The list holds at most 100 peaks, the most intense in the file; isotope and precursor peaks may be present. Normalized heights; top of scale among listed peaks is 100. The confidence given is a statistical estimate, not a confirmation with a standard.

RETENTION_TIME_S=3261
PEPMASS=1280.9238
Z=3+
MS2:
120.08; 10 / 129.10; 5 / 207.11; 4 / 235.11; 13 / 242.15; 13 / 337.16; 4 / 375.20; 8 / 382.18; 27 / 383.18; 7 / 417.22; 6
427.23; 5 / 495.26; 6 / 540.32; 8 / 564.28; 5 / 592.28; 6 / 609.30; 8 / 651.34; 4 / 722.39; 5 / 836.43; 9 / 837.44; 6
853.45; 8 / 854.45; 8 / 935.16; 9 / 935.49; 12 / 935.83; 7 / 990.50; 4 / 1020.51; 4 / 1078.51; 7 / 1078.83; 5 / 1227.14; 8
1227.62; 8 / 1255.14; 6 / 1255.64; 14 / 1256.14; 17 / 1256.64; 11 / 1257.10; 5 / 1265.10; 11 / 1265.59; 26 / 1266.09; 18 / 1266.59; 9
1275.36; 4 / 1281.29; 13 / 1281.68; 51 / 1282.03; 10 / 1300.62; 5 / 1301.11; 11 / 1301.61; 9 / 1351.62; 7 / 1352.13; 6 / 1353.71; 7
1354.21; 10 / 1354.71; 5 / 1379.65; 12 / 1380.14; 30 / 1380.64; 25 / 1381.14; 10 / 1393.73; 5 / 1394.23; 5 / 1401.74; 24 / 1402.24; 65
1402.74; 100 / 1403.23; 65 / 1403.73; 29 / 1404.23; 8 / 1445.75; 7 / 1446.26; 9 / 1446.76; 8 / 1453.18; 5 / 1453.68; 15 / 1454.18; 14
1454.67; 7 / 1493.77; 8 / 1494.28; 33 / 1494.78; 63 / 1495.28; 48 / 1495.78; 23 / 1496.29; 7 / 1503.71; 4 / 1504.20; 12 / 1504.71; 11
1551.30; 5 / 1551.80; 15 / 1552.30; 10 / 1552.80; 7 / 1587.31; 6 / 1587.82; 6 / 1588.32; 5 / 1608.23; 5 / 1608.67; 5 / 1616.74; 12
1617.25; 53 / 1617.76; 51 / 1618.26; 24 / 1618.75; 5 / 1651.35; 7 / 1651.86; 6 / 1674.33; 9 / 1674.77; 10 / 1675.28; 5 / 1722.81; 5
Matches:
#1 AYFLNPETFGTAPMFFLSTDLEENDEESRNISR: probable, 90%
Explained intensity: 23%; From protein: Alpha-glucan phosphorylase (Amuc_0235, B2UMC9); Residues: 116-148; Measured neutral mass: 3839.750 Da; Order not shown by the fragments: A1-Y2, P6-E7, G10-T11, P13-D25, E26-R33
Fragment ions: 990.50 y8+, 1265.10 y21++, 1300.62 y22++, 1379.65 y24++, 1453.18 y25++, 1503.71 y26++, 1616.74 y28++, 235.11 b2+, 382.18 b3+, 495.26 b4+, 609.30 b5+, 1608.23 y28-NH3++, 592.28 b5-NH3+, 207.11 a2+, 120.08 immonium F, 383.18 b3+ M+1, 1265.59 y21++ M+1, 1266.09 y21++ M+2, 1266.59 y21++ M+3, 1380.14 y24++ M+1, 1380.64 y24++ M+2, 1381.14 y24++ M+3, 1453.68 y25++ M+1, 1454.18 y25++ M+2, 1454.67 y25++ M+3, 1504.20 y26++ M+1, 1504.71 y26++ M+2

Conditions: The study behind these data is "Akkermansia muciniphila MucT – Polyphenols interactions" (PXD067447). Source species: Akkermansia muciniphila ATCC BAA-835. The sample: strain: MucT (ATCC BAA-835); material: cells; medium: basal medium; treatment: vehicle control; time: 12 h. Digestion protease: trypsin. Setup: Orbitrap Exploris 480, HCD.